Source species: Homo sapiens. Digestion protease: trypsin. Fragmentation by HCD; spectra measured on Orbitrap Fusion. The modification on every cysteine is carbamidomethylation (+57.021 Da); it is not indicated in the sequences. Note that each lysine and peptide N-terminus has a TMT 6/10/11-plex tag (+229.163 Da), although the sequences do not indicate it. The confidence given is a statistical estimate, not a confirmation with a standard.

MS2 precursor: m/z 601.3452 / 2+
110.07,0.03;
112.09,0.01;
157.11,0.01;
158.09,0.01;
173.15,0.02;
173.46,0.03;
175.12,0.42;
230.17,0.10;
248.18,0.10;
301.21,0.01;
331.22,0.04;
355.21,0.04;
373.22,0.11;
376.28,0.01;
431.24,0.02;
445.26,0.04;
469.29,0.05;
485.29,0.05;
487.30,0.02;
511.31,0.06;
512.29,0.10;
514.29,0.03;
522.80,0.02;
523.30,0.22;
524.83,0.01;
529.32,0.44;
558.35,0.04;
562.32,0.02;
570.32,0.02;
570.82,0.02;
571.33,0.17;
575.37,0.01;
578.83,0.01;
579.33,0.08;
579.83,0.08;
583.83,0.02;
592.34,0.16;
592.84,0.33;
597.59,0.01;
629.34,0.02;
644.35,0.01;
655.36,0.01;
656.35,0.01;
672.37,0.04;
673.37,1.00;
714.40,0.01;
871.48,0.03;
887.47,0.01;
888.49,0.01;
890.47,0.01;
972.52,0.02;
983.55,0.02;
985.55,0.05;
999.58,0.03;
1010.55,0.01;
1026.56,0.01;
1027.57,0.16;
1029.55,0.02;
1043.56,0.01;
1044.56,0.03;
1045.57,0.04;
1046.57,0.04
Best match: TNIDPTRR (very high, 99%)
PTMs: only the fixed ones
Elemental formula: C47[13C]4H89N16[15N]O16
Calculated mass: 1200.6778 Da
Precursor mass error: -1.6 ppm
Bond coverage: 6 of 7
From protein: Centrosomal protein of 76 kDa (CEP76, Q8TAP6)
Position in protein: 99-106
Fragment ions:
m/z 112.09: Imm-R-NH3
m/z 157.11: y1-H2O
m/z 158.09: y1-NH3
m/z 175.12: y1
m/z 230.17: whole tag
m/z 331.22: b1
m/z 355.21: internal PTR
m/z 445.26: b2
m/z 511.31: y4-H2O
m/z 512.29: y4-NH3
m/z 514.29: b7²⁺
m/z 529.32: y4
m/z 558.35: b3
m/z 592.34: precursor-H2O²⁺
m/z 592.84: precursor-NH3²⁺
m/z 644.35: y5
m/z 655.36: b4-H2O
m/z 656.35: b4-NH3
m/z 673.37: b4
m/z 871.48: b6
m/z 999.58: a7
m/z 1010.55: b7-NH3
m/z 1027.57: b7